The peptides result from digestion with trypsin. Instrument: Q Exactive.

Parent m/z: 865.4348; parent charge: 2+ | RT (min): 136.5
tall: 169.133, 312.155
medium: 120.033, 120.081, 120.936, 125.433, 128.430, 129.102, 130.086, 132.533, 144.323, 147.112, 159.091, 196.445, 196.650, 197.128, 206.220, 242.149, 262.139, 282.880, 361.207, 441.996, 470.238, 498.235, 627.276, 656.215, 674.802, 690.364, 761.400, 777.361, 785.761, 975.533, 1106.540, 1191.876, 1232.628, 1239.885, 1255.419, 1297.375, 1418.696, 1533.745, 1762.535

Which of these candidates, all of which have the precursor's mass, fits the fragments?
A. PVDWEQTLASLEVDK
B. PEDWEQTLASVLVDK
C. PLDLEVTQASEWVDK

Best fit: A
b and y ions matched to peaks: 12 for A, 3 for B and 3 for C.

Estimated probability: 0.99
Explained peaks:
147.11 y1
262.14 y2
361.21 y3
690.36 y6
761.40 y7
975.53 y9
1232.63 y11
1533.75 y13
197.13 b2
312.16 b3
498.24 b4
627.28 b5
129.10 y1-H2O
130.09 y1-NH3
169.13 a2
470.24 a4
159.09 immonium W